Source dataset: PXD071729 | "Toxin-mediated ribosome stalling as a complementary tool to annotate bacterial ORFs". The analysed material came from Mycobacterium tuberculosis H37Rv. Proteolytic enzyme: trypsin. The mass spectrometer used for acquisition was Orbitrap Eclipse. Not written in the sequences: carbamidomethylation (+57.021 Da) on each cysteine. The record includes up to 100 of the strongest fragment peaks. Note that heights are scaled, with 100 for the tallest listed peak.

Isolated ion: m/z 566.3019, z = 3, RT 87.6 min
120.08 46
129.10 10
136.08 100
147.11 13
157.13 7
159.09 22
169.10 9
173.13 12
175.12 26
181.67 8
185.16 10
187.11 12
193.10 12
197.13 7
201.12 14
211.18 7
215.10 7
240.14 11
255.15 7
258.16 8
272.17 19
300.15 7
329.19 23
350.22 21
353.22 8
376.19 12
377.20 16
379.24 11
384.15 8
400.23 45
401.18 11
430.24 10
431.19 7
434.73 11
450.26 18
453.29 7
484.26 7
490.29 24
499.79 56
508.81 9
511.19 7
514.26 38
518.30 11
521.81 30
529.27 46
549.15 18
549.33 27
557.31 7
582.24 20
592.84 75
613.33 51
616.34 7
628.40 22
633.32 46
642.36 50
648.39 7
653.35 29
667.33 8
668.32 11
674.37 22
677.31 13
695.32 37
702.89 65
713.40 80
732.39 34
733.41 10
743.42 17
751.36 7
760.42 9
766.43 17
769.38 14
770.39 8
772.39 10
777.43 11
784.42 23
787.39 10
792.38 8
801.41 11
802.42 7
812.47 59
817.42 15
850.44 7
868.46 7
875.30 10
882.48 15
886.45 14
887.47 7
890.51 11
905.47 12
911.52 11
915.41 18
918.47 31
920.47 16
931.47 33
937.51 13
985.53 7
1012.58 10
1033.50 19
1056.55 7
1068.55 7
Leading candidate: IRDEVFGNLYLTEK, 0.99
Elemental formula: C77H121N19O24
Error: +0.4 ppm
Share of listed intensity explained: 22%
Bond coverage: 9 of 13
Source protein: Oxygen sensor histidine kinase response regulator DosT (dosT, P9WGK1)
Position in protein: 160-173
Organism: Mycobacterium tuberculosis
Precursor neutral mass: 1695.884 Da
Labelled peaks: 136.08: imm Y, 613.33: b5, 120.08: imm F, 514.26: b4, 931.47: b8, 653.35: y5, 490.29: y4, 766.43: y6, 377.20: y3, 920.47: y8-NH3, 817.42: b7, 147.11: y1, 937.51: y8, 376.19: internal EVF, 129.10: y1-H2O
Looks chimeric with: LSTDPATTVVALEAGPR (3+), giving 175.12: y1, 201.12: b2, 272.17: y2, 329.19: y3, 400.23: y4, 529.27: y5, 642.36: y6, 713.40: y7, 787.39: b8, 812.47: y8, 886.45: b9, 985.53: b10, 1012.58: y10